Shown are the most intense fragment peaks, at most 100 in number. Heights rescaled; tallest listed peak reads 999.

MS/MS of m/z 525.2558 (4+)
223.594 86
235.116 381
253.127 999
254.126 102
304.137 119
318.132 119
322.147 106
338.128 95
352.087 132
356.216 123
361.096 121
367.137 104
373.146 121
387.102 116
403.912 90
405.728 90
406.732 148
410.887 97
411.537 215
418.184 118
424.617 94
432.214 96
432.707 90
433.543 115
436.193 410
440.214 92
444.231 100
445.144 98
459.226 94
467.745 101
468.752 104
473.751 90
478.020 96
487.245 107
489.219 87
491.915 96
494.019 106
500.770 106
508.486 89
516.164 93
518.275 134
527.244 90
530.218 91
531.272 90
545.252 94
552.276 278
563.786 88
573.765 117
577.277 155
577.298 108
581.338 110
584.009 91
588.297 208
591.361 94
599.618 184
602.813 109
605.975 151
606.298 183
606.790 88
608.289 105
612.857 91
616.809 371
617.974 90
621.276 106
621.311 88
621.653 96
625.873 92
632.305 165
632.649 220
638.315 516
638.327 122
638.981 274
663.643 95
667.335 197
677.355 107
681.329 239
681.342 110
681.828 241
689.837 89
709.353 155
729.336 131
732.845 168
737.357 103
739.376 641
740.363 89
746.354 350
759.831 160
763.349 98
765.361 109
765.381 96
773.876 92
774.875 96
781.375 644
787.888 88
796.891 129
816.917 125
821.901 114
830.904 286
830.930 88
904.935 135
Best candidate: GQPSHNPSSRVVNGEEAVPH
Est. probability: 90%
Close rivals: none
Modifications: none; Elemental formula: C87H136N30O31; Theoretical neutral mass: 2096.9988 Da; Precursor mass error: -2.2 ppm; Explained intensity: 26%; Measured neutral mass: 2096.994 Da; Order taken from the database: G1-Q2, P3-H5, P7-G14, E16-V18, P19-H20
Annotation: 253.127 [y2], 418.184 [y8-NH3^2], 436.193 [PSHN internal], 489.219 [b5-H2O], 531.272 [y15^3], 552.276 [y5], 621.276 [b6], 638.315 [y18^3], 638.327 [y12-H2O^2], 681.329 [y6], 709.353 [b14^2], 739.376 [y14^2], 765.361 [b15-NH3^2], 773.876 [b15^2], 787.888 [y15-NH3^2]

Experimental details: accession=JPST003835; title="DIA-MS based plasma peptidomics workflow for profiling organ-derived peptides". The origin of the sample is Mus musculus. Experimental condition: material: pancreas; extract: endogenous peptide extract. Proteolytic digestion was not part of the sample preparation. For these measurements the instrument was timsTOF HT.